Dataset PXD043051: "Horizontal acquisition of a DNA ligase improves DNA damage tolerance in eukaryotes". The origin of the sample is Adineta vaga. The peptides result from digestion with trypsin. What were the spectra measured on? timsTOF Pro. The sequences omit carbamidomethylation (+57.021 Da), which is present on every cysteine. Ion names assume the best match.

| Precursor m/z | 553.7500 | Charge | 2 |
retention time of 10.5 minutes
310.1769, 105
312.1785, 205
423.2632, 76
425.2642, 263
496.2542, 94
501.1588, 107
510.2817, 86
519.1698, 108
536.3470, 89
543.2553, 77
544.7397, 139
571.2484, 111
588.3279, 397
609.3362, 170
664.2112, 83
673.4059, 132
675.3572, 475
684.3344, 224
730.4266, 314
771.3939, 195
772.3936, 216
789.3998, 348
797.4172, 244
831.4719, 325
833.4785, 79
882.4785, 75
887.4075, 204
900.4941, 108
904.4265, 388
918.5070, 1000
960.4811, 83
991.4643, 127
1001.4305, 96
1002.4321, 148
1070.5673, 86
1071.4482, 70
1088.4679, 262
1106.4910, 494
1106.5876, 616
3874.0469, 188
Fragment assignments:
  312.1785 y2 +HR
  675.3572 y5 +IYS
  789.3998 y6 +N
  904.4265 y7 +D
  991.4643 y8 +S
  771.3939 y6-18
  887.4075 y7-17
  544.7397 precursor-18^2
  1106.4910 precursor
Match: DSDNIYSHR (very high)
Mods: none
Calculated monoisotopic mass: 1105.4789 Da
Error: +6.0 ppm
Observed mass: 1105.485 Da
Order not shown by the fragments: I5-S7, H8-R9